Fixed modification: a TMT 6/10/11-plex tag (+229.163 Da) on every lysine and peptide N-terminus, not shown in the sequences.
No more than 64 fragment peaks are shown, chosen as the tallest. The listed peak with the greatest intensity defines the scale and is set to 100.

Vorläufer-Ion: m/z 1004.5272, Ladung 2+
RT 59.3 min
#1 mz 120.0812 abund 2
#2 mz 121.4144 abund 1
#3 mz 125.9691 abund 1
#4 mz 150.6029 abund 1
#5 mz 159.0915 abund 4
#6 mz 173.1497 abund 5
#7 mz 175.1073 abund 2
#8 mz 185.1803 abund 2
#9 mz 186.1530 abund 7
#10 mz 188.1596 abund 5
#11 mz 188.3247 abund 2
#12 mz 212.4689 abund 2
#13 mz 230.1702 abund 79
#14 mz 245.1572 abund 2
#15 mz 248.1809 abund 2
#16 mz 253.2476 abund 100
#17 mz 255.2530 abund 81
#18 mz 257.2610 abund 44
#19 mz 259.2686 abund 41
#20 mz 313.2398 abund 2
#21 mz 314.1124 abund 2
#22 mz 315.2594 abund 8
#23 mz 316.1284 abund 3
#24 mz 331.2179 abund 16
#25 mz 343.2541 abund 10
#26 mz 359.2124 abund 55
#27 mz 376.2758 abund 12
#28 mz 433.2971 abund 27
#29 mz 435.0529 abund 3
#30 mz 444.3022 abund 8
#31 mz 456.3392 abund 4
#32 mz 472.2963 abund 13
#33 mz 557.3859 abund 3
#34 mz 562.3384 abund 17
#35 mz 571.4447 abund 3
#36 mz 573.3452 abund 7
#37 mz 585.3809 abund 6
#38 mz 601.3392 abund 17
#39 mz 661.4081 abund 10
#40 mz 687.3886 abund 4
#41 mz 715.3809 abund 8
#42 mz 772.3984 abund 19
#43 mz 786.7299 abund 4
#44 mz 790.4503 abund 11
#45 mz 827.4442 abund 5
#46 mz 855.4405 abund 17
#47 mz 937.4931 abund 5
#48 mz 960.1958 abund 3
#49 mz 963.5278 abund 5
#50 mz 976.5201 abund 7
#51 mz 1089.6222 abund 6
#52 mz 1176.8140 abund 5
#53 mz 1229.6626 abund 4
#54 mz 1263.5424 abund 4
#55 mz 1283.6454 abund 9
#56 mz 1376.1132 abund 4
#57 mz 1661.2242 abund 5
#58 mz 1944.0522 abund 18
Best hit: EIENGM[+15.9949]LWEVEGK
P(correct): 99%
PTMs: oxidation on M6; Elemental formula: C83[13C]8H144N18[15N]2O28S; Theoretical neutral mass: 2007.0389 Da; Explained intensity: 46%; Bond coverage: 12 of 12; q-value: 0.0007; Measured neutral mass: 2007.040 Da; Order not fixed by the main ion series: none
Fragment annotation: 376.2758: y1 | 433.2971: y2 | 562.3384: y3 | 661.4081: y4 | 790.4503: y5 | 976.5201: y6 | 1089.6222: y7 | 359.2124: b1 | 472.2963: b2 | 601.3392: b3 | 715.3809: b4 | 772.3984: b5 | 855.4405: b6-CH4SO | 1283.6454: b9-CH4SO | 331.2179: a1 | 444.3022: a2 | 573.3452: a3 | 687.3886: a4 | 159.0915: imm W | 230.1702: whole tag

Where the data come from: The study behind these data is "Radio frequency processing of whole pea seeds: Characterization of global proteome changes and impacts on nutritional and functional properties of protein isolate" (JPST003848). The sample was taken from Lathyrus oleraceus subsp. oleraceus. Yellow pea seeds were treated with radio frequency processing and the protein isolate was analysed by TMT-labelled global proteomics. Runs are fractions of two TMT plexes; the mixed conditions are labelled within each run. Sample details: material: seed protein isolate. Protease for the digest: trypsin. Mass spectrometer: Q Exactive.